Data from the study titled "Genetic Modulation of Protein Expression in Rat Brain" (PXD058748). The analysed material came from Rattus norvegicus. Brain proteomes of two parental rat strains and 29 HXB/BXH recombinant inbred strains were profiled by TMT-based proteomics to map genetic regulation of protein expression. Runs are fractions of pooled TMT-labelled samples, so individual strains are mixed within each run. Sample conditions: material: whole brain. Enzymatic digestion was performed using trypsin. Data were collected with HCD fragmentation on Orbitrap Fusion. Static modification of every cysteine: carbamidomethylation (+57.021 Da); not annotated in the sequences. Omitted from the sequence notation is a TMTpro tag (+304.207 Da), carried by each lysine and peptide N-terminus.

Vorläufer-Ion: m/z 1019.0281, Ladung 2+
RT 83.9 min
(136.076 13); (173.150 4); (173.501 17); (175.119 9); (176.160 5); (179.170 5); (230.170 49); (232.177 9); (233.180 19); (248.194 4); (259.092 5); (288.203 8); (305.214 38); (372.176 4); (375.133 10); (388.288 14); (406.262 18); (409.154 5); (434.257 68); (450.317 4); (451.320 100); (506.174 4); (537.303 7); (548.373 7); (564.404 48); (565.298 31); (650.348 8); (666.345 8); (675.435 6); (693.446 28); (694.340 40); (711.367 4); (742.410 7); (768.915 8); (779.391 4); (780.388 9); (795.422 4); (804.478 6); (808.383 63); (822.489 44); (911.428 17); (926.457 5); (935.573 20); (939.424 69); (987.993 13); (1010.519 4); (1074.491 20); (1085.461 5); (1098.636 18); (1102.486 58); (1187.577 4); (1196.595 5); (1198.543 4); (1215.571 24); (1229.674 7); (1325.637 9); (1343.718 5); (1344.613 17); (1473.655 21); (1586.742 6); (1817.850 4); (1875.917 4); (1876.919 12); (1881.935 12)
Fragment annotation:
imm. Y	136.08
internal-EE	259.09
cleaved tag	305.21
internal-IEE	372.18
internal-MEN	375.13
a(1)	406.26
internal-NMY	409.15
b(1)	434.26
y(1)	451.32
internal-MENM	506.17
a(2)	537.30
y(2)	564.40
b(2)	565.30
a(3)	666.35
y(3)-H2O	675.44
y(3)	693.45
b(3)	694.34
a(4)	780.39
y(4)-H2O	804.48
b(4)	808.38
y(4)	822.49
a(5)	911.43
y(5)	935.57
b(5)	939.42
parent-NH3++	1010.52
a(6)	1074.49
b(6)-NH3	1085.46
y(6)	1098.64
b(6)	1102.49
a(7)	1187.58
b(7)-NH3	1198.54
b(7)	1215.57
y(7)	1229.67
y(8)	1343.72
b(8)	1344.61
b(9)	1473.66
b(10)	1586.74
Top hit: EMENMYIEELK
Certainty: 99%
Also possible: none
Calculated monoisotopic mass: 2036.0455 Da
Intensity explained: 77%
Backbone bonds with an ion: 10 of 10
Protein match: Calcium-dependent secretion activator 1 (Cadps, Q62717)
Position in protein: 332-342
Taxon: Rattus norvegicus
Neutral mass: 2036.042 Da
Order not fixed by the main ion series: none